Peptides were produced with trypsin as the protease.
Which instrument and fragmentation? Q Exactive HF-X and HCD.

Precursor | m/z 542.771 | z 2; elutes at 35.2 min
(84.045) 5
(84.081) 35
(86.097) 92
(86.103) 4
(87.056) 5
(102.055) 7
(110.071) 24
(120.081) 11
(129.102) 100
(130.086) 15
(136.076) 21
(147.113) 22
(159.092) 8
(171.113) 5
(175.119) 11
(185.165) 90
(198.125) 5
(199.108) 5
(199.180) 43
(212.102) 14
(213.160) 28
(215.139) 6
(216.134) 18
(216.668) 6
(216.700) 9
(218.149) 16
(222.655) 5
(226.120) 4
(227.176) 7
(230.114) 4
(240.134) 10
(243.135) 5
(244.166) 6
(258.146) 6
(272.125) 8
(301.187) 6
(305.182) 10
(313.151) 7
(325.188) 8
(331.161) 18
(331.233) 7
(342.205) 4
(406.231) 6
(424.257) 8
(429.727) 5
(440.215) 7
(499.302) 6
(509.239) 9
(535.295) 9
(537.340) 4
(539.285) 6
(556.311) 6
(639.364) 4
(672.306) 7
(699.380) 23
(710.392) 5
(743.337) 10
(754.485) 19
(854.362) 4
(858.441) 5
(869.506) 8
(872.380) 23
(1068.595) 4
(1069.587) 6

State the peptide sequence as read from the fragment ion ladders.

Charge 2+ and m/z 542.771 put the neutral mass of the precursor at 1083.527 Da.

y series (read from the C-terminus; start 19.018, water plus a proton):
y1 147.113: +128.095 = K
y2 218.149: +71.036 = A
y3 305.182: +87.033 = S
y4 406.231: +101.049 = T
y5 509.239: +103.008 = C
y6 672.306: +163.067 = Y
y7 743.337: +71.031 = A
y8 872.380: +129.043 = E
What is left from the last y ion to MH+: 212.15 = a gap consistent with L/I + V

b-ion series, N-terminus onward, starting at 1.007 (a proton):
b2 213.160: +212.153 = a gap consistent with L/I + V
b3 342.205: +129.045 = E

Partial sequence: [212.153]EAYCTSAK.

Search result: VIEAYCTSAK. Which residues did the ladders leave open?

212.153 = VI (calculated 212.152)
Calculated mass 1083.527 Da; observed 1083.527 Da.

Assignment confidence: 99%
What each peak is: 84.045 -> imm. E-H2O, 84.081 -> imm. K-NH3, 86.097 -> imm. L/I, 102.055 -> imm. E, 129.102 -> y1-H2O, 130.086 -> y1-NH3, 136.076 -> imm. Y, 147.113 -> y1, 185.165 -> a2, 213.160 -> b2, 218.149 -> y2, 305.182 -> y3, 342.205 -> b3, 406.231 -> y4, 509.239 -> y5, 672.306 -> y6, 743.337 -> y7, 854.362 -> y8-H2O, 872.380 -> y8